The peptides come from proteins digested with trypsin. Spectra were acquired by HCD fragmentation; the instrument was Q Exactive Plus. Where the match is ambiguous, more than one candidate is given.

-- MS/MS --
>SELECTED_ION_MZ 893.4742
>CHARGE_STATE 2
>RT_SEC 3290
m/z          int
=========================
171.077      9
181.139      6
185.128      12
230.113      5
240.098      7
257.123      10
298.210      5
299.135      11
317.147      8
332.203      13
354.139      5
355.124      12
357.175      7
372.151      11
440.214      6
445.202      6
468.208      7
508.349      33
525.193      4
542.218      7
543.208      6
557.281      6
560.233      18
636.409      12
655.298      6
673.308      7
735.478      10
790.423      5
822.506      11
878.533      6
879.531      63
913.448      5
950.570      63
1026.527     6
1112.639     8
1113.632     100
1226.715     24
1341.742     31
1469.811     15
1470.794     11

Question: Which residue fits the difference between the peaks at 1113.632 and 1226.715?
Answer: It works out to 113.083, which fits leucine or isoleucine (L/I) (residue mass 113.084).

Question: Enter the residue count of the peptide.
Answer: Number of residues: 16.

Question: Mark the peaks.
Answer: 171.077 is b2-H2O, 185.128 is y1, 230.113 is int TQ, 257.123 is int QQ, 298.210 is y2, 299.135 is b3-H2O, 317.147 is b3, 357.175 is int QDI, 372.151 is int QQD, 445.202 is b4, 508.349 is y4, 542.218 is b5-H2O, 543.208 is b5-NH3, 560.233 is b5, 636.409 is y5, 735.478 is y6, 790.423 is y14-H2O^2+, 822.506 is y7, 879.531 is y8, 950.570 is y9, 1113.632 is y10, 1226.715 is y11, 1341.742 is y12, 1469.811 is y13

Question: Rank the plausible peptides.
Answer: {"STQQDIYAGSVQPILR[Label:13C(6)15N(4)]": "99%"}